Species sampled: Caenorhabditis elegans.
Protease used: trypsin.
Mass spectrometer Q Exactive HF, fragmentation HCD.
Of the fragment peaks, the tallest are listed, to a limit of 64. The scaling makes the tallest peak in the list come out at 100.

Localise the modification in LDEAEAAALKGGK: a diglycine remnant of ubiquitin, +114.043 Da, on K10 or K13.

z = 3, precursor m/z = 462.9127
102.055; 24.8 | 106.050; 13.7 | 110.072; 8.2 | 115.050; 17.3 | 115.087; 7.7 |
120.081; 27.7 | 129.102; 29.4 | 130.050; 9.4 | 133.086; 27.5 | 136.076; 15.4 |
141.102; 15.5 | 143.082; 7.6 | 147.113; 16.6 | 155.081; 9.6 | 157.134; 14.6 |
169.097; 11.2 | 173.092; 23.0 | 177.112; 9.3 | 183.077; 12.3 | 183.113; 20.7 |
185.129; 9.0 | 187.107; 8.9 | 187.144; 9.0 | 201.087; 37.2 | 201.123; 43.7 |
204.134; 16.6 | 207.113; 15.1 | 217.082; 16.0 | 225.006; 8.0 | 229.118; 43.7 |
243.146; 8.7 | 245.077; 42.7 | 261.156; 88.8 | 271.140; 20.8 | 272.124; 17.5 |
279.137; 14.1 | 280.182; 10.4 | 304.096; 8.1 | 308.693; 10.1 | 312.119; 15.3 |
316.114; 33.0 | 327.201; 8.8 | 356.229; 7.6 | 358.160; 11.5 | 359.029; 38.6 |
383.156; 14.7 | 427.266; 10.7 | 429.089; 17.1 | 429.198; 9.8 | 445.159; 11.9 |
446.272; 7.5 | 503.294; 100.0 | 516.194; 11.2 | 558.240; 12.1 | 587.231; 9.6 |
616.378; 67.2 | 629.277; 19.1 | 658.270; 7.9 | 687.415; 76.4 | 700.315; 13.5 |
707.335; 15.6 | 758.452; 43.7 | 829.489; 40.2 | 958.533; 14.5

For y1 at 147.113 and y2 at 204.134, K10 gives a match and placement on K13 gives none. It sits on K10: LDEAEAAALK(+114.04)GGK.

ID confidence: 0.99
Peaks accounted for:
147.11 → y1
204.13 → y2
261.16 → y3
503.29 → y4
616.38 → y5
308.69 → y5 2+
687.42 → y6
758.45 → y7
829.49 → y8
958.53 → y9
229.12 → b2
358.16 → b3
429.20 → b4
558.24 → b5
629.28 → b6
700.32 → b7
129.10 → y1-H2O
187.11 → y2-NH3
243.15 → y3-H2O
201.12 → a2
115.05 → internal GG
115.09 → internal AA-CO
143.08 → internal AA
157.13 → internal AL-CO
173.09 → internal EA-CO
183.08 → internal EA-H2O
185.13 → internal AL
201.09 → internal EA
217.08 → internal DE-CO
245.08 → internal DE
272.12 → internal AEA
316.11 → internal DEA
327.20 → internal AAAL
356.23 → internal LK(+114.04)
427.27 → internal ALK(+114.04)
445.16 → internal DEAE
102.06 → imm E